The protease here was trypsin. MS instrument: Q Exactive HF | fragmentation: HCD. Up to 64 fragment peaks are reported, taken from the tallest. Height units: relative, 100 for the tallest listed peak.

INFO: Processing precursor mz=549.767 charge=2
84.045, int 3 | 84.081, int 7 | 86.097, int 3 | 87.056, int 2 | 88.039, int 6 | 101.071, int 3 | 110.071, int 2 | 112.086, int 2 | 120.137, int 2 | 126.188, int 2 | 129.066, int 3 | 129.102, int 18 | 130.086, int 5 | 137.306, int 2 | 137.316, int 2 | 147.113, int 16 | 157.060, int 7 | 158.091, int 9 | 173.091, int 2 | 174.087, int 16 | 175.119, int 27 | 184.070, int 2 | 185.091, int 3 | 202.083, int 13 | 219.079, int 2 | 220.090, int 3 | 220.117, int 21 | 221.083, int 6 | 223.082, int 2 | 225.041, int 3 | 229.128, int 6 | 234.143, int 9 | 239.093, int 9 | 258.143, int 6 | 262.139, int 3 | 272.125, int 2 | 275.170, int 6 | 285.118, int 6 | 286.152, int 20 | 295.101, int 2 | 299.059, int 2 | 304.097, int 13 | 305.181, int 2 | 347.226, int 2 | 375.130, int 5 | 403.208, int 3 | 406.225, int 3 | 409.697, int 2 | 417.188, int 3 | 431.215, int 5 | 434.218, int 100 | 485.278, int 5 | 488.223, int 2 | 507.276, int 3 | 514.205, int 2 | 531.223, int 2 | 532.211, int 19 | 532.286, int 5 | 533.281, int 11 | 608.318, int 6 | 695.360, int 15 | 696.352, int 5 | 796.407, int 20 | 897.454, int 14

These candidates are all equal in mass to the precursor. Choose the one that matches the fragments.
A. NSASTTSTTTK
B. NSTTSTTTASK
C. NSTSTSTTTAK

Option B.

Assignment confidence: very high
What each peak is:
| m/z | ion |
|---|---|
| 147.113 | y1 +K |
| 234.143 | y2 +S |
| 305.181 | y3 +A |
| 406.225 | y4 +T |
| 507.276 | y5 +T |
| 608.318 | y6 +T |
| 695.360 | y7 +S |
| 796.407 | y8 +T |
| 897.454 | y9 +T |
| 202.083 | b2 +NS |
| 129.102 | y1-H2O |
| 130.086 | y1-NH3 |
| 184.070 | b2-H2O |
| 285.118 | b3-H2O |
| 87.056 | a1 |
| 174.087 | a2 |
| 84.081 | K-NH3 immonium |